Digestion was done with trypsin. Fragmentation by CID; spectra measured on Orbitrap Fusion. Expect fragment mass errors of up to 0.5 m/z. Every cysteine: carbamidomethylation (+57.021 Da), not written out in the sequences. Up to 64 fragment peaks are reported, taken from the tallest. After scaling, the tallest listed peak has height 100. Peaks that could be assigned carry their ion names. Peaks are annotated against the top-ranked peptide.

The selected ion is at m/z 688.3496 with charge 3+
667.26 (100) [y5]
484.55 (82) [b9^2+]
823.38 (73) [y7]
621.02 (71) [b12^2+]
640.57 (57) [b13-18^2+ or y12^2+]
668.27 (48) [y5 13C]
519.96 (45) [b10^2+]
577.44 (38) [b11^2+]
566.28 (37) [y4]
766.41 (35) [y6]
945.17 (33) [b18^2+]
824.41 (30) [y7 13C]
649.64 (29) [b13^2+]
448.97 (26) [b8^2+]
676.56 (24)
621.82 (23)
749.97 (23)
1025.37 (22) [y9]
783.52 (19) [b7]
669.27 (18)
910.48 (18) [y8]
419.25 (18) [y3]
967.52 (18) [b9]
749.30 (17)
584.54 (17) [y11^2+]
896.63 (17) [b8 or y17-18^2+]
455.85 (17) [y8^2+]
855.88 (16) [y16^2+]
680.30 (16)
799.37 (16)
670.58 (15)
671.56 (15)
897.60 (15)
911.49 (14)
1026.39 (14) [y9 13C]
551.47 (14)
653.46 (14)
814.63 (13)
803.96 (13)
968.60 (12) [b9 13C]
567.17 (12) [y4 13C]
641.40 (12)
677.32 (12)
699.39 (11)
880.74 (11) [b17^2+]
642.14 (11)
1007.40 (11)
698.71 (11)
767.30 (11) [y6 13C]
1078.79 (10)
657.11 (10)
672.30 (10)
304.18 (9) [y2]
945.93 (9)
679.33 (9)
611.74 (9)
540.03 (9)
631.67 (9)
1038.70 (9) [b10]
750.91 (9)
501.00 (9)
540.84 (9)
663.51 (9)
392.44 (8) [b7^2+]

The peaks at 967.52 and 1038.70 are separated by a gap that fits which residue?
The two peaks differ by 71.18; this matches alanine (A), residue mass 71.04.

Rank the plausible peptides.
RPVTTDLLAADSGVTM(ox)DER, 0.99

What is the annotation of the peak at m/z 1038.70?
The m/z 1038.70 peak is b10, meaning the first 10 residues (RPVTTDLLAA), charge 1+.

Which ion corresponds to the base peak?
m/z 667.26 corresponds to y5, i.e. the last 5 residues (TMDER), charge 1+.

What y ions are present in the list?
y2, y3, y4, y5, y6, y7, y8, y9, y11 and y16.

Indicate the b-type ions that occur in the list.
b7, b8, b9, b10, b11, b12, b13, b17 and b18.